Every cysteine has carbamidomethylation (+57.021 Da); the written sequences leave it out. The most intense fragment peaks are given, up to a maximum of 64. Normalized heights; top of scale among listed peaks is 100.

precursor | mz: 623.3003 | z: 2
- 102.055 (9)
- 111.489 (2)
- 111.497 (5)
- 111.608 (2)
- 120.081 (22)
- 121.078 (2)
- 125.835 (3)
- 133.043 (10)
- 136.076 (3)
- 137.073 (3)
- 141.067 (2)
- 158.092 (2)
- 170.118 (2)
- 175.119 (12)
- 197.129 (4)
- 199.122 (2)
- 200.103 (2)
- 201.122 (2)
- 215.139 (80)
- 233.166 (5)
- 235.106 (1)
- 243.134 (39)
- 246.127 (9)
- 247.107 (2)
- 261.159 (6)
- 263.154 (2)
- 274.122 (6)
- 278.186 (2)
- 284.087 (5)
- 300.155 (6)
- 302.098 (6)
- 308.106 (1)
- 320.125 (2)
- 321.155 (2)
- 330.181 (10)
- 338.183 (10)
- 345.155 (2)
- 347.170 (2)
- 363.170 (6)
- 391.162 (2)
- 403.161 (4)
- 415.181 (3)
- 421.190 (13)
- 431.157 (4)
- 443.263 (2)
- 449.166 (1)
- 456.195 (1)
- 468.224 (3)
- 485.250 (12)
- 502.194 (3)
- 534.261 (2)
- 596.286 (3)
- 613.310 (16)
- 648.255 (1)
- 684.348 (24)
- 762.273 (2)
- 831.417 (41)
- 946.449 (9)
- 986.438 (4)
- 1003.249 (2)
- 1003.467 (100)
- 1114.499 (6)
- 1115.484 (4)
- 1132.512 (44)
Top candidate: IEGDFAQFYR
Chance of being right: 0.99
Mods: none
Formula: C58H80N14O17
Calculated mass: 1244.5826 Da
Intensity explained: 80%
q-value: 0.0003
Protein match: Pectinesterase (LOC112282756, A0A2K1KJF2)
Position in protein: 189-198
Measured neutral mass: 1244.586 Da
Residues the ladder does not order: none
Identified fragments:
- 102.055 (9) imm. E
- 111.489 (2) unassigned
- 111.497 (5) unassigned
- 111.608 (2) unassigned
- 120.081 (22) imm. F
- 121.078 (2) unassigned
- 125.835 (3) unassigned
- 133.043 (10) unassigned
- 136.076 (3) imm. Y
- 137.073 (3) unassigned
- 141.067 (2) unassigned
- 158.092 (2) y1-NH3
- 170.118 (2) unassigned
- 175.119 (12) y1
- 197.129 (4) unassigned
- 199.122 (2) unassigned
- 200.103 (2) internal AQ
- 201.122 (2) unassigned
- 215.139 (80) a2
- 233.166 (5) unassigned
- 235.106 (1) unassigned
- 243.134 (39) b2
- 246.127 (9) unassigned
- 247.107 (2) unassigned
- 261.159 (6) unassigned
- 263.154 (2) unassigned
- 274.122 (6) unassigned
- 278.186 (2) unassigned
- 284.087 (5) internal EGD-H2O
- 300.155 (6) b3
- 302.098 (6) internal EGD
- 308.106 (1) unassigned
- 320.125 (2) internal GDF
- 321.155 (2) y2-NH3
- 330.181 (10) unassigned
- 338.183 (10) y2
- 345.155 (2) unassigned
- 347.170 (2) internal FAQ
- 363.170 (6) unassigned
- 391.162 (2) internal GDFA
- 403.161 (4) unassigned
- 415.181 (3) b4
- 421.190 (13) unassigned
- 431.157 (4) unassigned
- 443.263 (2) unassigned
- 449.166 (1) internal EGDF
- 456.195 (1) unassigned
- 468.224 (3) y3-NH3
- 485.250 (12) y3
- 502.194 (3) unassigned
- 534.261 (2) unassigned
- 596.286 (3) y4-NH3
- 613.310 (16) y4
- 648.255 (1) unassigned
- 684.348 (24) y5
- 762.273 (2) unassigned
- 831.417 (41) y6
- 946.449 (9) y7
- 986.438 (4) y8-NH3
- 1003.249 (2) unassigned
- 1003.467 (100) y8
- 1114.499 (6) y9-H2O
- 1115.484 (4) y9-NH3
- 1132.512 (44) y9

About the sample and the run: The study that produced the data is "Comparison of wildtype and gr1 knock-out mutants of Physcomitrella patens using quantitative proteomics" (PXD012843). Source organism: Physcomitrium patens. Digestion was done with trypsin. These are HCD spectra acquired on Q Exactive.